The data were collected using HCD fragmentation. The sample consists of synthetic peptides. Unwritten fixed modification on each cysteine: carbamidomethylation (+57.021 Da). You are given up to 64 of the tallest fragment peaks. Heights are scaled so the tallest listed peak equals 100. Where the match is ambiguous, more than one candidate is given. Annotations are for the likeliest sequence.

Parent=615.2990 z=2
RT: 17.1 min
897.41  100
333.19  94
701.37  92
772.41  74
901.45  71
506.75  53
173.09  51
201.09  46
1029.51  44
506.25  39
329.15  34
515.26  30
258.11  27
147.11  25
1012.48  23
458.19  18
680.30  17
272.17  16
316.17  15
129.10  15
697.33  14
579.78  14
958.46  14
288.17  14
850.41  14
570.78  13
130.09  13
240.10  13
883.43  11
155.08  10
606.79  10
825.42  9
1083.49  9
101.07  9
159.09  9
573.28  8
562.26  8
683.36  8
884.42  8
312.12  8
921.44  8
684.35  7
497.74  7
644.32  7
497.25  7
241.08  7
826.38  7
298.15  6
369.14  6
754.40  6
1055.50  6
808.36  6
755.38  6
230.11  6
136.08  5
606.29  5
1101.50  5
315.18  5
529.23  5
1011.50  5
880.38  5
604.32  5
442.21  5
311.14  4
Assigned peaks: 147.11 y1 +K; 333.19 y2 +W; 604.32 y4 +RD; 701.37 y5 +P; 772.41 y6 +A; 901.45 y7 +E; 1029.51 y8 +Q; 515.26 y8(2+); 579.78 y9(2+) +E; 201.09 b2 +AE; 329.15 b3 +Q; 458.19 b4 +E; 529.23 b5 +A; 897.41 b8 +PRD; 1083.49 b9 +W; 129.10 y1-18; 130.09 y1-17; 315.18 y2-18; 316.17 y2-17; 683.36 y5-18; 684.35 y5-17; 754.40 y6-18; 755.38 y6-17; 884.42 y7-17; 1011.50 y8-18; 1012.48 y8-17; 506.25 y8-18(2+); 506.75 y8-17(2+); 570.78 y9-18(2+); 311.14 b3-18; 312.12 b3-17; 880.38 b8-17; 173.09 a2; 606.29 parent-18(2+); 230.11 EQ-28 internal; 240.10 EQ-18 internal; 258.11 EQ internal; 101.07 immonium Q; 159.09 immonium W
Candidate peptides: {"AEQEAPRDWK": "99%"}
Modifications: none | Elemental formula: C53H80N16O18 | Calculated mass: 1228.5836 Da | Mass error: -0.2 ppm | Matched intensity: 82% | Bonds covered: 8 of 9